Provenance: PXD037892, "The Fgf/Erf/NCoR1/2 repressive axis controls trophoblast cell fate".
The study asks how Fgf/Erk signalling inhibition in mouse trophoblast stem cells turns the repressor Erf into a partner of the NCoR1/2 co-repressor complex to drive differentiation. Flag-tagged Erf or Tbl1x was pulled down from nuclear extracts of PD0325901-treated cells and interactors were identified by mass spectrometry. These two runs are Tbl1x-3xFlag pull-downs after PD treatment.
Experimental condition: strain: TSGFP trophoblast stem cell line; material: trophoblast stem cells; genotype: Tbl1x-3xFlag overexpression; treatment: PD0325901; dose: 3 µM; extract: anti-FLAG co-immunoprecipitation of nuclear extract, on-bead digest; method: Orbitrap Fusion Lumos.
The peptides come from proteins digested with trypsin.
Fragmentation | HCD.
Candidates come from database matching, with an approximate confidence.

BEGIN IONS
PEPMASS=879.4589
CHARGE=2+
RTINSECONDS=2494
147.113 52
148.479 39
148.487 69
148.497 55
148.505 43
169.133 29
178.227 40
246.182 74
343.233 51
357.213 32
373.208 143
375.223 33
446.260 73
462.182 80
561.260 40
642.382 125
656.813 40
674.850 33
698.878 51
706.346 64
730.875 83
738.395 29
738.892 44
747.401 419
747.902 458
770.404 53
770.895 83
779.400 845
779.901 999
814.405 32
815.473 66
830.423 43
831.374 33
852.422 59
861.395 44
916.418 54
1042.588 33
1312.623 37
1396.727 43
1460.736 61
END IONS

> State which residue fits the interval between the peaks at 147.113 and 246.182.
They sit 99.069 apart, and that matches valine (V) (residue mass 99.068).

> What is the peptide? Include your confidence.
VTPPSSM[Oxidation]GSQKPVAEVK
Probability correct: 99%

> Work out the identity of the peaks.
147.113 = y1+ | 246.182 = y2+ | 357.213 = y3-H2O+ | 375.223 = y3+ | 446.260 = y4+ | 642.382 = y6+ | 698.878 = y14-CH4SO++ | 730.875 = y14++ | 747.401 = y15-CH4SO++ | 747.902 = y15-CH4SO++ 13C | 779.400 = y15++ | 779.901 = y15++ 13C | 1042.588 = y10+ | 1460.736 = y14+